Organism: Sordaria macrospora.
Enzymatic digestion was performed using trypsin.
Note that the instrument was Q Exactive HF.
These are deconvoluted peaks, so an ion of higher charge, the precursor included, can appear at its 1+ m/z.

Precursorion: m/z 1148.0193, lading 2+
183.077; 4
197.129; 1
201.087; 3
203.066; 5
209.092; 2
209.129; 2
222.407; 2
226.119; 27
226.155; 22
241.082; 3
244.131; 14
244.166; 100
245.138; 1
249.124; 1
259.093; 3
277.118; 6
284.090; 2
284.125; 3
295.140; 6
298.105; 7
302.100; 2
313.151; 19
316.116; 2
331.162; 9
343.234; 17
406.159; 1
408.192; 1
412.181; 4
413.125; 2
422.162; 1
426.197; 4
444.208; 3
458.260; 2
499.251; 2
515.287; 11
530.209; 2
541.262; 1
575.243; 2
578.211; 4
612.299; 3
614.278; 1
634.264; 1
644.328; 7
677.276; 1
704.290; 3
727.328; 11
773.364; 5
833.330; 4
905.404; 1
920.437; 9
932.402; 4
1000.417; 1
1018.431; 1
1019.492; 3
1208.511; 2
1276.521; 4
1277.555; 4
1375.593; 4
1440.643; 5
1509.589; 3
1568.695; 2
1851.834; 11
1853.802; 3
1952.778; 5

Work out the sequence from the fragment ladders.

Precursor (2+) at m/z 1148.0193: neutral mass 2294.024 Da.

Beginning at water plus a proton (19.018), read the y ions from the C-terminus:
y2 244.166: +225.148 = a gap that may be K + P (this step gives no order)
y3 343.234: +99.068 = V
y4 458.260: +115.026 = D
y5 515.287: +57.027 = G
y6 644.328: +129.041 = E
y7 773.364: +129.036 = E
y8 920.437: +147.073 = F
y9 1019.492: +99.055 = V
y(n) 1440.643: +421.151 = residues not identified by this step
y(n) 1568.695: +128.052 = Q
Delta (MH+ - last y): 726.34 = residues not identified by this step

The b ions, taken from the N-terminus, build up from a proton (1.007):
b2 201.087: +200.080 = a gap that may be A + E (this step gives no order)
b3 316.116: +115.029 = D
b4 444.208: +128.092 = K
b5 541.262: +97.054 = P
b6 612.299: +71.037 = A
b7 727.328: +115.029 = D
b9 1018.431: +291.103 = a gap that may be Q + Y (this step gives no order)
b11 1276.521: +258.090 = perhaps E + E
b12 1375.593: +99.072 = V
b(n) 1952.778: +577.185 = residues not identified by this step
The gap from the last b ion to the whole peptide (MH+, less water) is 324.24, which corresponds to residues not identified by this step

Joining the ladders at b 1018.431 and y 1440.643: 163.04 = Y

These singly charged ions give only part of the sequence: {200.080}DKPADQY{258.090}VFEEGDV{225.148}.

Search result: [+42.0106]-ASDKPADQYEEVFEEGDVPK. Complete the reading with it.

200.080: [+42.0106]-AS, 200.080 by calculation
258.090: EE, 258.085 by calculation
225.148: PK, 225.148 by calculation
Total: 2294.023 Da calculated, 2294.024 Da from the precursor.

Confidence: 0.99
Assignments: 244.166 (y2), 343.234 (y3), 458.260 (y4), 515.287 (y5), 644.328 (y6), 773.364 (y7), 920.437 (y8), 1019.492 (y9), 1440.643 (y12), 1568.695 (y13), 1851.834 (y16), 201.087 (b2), 316.116 (b3), 444.208 (b4), 541.262 (b5), 612.299 (b6), 727.328 (b7), 1018.431 (b9), 1276.521 (b11), 1375.593 (b12), 1952.778 (b17), 226.155 (y2-H2O), 183.077 (b2-H2O), 298.105 (b3-H2O), 426.197 (b4-H2O), 1000.417 (b9-H2O), 197.129 (internal VP), 203.066 (internal SD), 241.082 (internal EE-H2O), 244.131 (internal DK), 249.124 (internal FE-CO), 259.093 (internal EE), 277.118 (internal FE), 284.090 (internal EGD-H2O), 284.125 (internal PAD), 302.100 (internal EGD), 313.151 (internal SDK-H2O), 331.162 (internal SDK), 406.159 (internal FEE), 412.181 (internal PADQ), 575.243 (internal PADQY), 704.290 (internal PADQYE)